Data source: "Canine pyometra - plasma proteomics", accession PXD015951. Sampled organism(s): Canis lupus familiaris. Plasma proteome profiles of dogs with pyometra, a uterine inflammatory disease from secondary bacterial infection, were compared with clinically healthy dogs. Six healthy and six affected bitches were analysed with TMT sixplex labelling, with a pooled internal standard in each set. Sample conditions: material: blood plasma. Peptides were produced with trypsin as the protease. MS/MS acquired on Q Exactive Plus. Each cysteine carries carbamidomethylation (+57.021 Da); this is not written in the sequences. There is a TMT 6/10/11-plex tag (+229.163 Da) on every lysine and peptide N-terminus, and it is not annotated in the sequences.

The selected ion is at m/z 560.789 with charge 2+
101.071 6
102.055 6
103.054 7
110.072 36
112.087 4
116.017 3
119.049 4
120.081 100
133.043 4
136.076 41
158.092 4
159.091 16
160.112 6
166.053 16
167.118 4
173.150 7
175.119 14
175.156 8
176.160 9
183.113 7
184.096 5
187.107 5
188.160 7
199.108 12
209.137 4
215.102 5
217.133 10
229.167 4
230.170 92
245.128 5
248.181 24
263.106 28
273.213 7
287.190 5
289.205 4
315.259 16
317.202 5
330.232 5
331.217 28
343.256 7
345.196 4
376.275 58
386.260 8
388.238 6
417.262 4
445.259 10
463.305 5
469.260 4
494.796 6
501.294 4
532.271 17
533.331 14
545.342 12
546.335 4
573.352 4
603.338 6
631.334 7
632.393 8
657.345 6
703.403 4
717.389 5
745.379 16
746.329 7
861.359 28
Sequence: SAGWNIPM(ox) (probable)
PTMs: oxidation on M8
Elemental formula: C47[13C]4H78N11[15N]O14S
Theoretical neutral mass: 1119.5586 Da
Bonds covered: 7 of 7
Neutral mass: 1119.563 Da
Peaks accounted for:
y(1) 166.053
y(2) 263.106
b(1) 317.202
b(2) 388.238
b(3) 445.259
b(4) 631.334
b(5) 745.379
y(1)-64 102.055
y(2)-64 199.108
a(1) 289.205
a(3) 417.262
a(4) 603.338
a(5) 717.389
imm. W 159.091
tag ion 230.170